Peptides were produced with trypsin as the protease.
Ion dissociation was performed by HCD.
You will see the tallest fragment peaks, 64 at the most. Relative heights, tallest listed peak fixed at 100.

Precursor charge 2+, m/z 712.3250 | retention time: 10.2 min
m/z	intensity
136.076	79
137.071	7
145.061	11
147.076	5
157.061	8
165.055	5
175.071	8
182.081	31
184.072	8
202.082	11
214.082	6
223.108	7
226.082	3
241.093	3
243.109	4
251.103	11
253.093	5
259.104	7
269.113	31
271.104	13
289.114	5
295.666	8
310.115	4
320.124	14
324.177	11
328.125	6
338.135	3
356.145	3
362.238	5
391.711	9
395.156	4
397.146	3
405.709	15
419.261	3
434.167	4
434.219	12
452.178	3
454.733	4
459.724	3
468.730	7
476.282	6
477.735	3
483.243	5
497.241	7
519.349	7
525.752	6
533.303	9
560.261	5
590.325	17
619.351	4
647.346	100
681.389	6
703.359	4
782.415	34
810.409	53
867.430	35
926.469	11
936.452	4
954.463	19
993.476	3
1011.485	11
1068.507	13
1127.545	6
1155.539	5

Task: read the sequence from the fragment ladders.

The neutral mass is 1422.635 Da for the 2+ precursor at m/z 712.3250.

Reading from the C-terminal end, the y series starts at water plus a proton (19.018):
y1 182.081: +163.063 = Y
y2 269.113: +87.032 = S
y3 356.145: +87.032 = S
Interval from the last y ion to the full peptide (MH+): 1067.50 = unidentified residues

b-ion series, N-terminus onward, starting at 1.007 (a proton):
b1 362.238: +361.231 = G with the terminal +304.21
b2 419.261: +57.023 = G
b3 476.282: +57.021 = G
b4 533.303: +57.021 = G
b5 590.325: +57.022 = G
b6 647.346: +57.021 = G
b7 810.409: +163.063 = Y
b8 867.430: +57.021 = G
b9 954.463: +87.033 = S
b10 1011.485: +57.022 = G
b11 1068.507: +57.022 = G
b12 1155.539: +87.032 = S
Last b ion to MH+ minus water: 250.09 = possibly C + F, or S + Y (order not shown)

For the matched peptide, [TMTpro]-GGGGGGYGSGGSSY, the calculated mass is 1422.634 Da.

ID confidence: 99%
Identified fragments: [(136.076, "imm(Y)"), (145.061, "internal-GS"), (147.076, "internal-SS-CO"), (157.061, "internal-SS-H2O"), (175.071, "internal-SS"), (182.081, "y1"), (184.072, "internal-GSG-H2O"), (202.082, "internal-GSG"), (251.103, "y2-H2O"), (259.104, "internal-GSGG"), (269.113, "y2"), (289.114, "internal-SGGS"), (338.135, "y3-H2O"), (356.145, "y3"), (362.238, "b1"), (395.156, "y4-H2O"), (419.261, "b2"), (452.178, "y5-H2O"), (476.282, "b3"), (533.303, "b4"), (590.325, "b5"), (619.351, "a6"), (647.346, "b6"), (782.415, "a7"), (810.409, "b7"), (867.430, "b8"), (926.469, "a9"), (936.452, "b9-H2O"), (954.463, "b9"), (993.476, "b10-H2O"), (1011.485, "b10"), (1068.507, "b11"), (1127.545, "a12"), (1155.539, "b12")]